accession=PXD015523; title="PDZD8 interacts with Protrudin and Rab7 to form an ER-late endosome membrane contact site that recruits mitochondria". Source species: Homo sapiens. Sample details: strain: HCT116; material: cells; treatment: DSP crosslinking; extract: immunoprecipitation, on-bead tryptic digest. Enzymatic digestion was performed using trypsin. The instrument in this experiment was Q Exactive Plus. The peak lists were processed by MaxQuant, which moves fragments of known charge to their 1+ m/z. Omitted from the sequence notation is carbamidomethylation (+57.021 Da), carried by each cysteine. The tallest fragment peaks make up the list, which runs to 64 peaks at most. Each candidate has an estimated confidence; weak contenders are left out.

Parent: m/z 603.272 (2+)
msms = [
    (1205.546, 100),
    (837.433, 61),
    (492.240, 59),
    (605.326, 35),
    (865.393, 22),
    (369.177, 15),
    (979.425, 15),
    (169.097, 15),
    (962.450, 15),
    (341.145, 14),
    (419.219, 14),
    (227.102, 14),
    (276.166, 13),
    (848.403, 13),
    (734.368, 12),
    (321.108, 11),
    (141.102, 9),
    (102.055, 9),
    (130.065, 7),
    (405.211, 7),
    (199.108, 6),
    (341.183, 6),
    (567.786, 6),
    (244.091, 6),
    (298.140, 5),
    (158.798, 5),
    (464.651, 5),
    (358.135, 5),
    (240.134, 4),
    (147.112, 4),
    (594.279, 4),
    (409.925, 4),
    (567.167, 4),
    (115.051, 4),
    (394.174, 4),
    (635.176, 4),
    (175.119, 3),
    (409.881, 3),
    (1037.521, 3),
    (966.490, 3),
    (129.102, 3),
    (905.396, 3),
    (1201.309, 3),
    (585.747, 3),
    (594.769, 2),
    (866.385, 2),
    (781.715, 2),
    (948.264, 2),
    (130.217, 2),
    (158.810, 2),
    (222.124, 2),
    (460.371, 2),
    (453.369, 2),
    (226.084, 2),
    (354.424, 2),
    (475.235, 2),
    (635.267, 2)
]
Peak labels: [(102.055, "imm(E)"), (115.051, "b2"), (175.119, "y1"), (226.084, "b3-H2O"), (244.091, "b3"), (276.166, "y2"), (358.135, "b4"), (405.211, "y3"), (492.240, "y4"), (594.769, "parent-NH3++"), (605.326, "y5"), (734.368, "y6"), (848.403, "y7"), (962.450, "y8"), (1205.546, "parent")]
First choice: GGENNEISETR
Conf.: very strong
Mods: none
Monoisotopic mass: 1204.5320 Da
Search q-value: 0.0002
Protein: Phosphatidylinositol N-acetylglucosaminyltransferase subunit A (PIGA, P37287)
Taxon: Homo sapiens
Observed mass: 1204.529 Da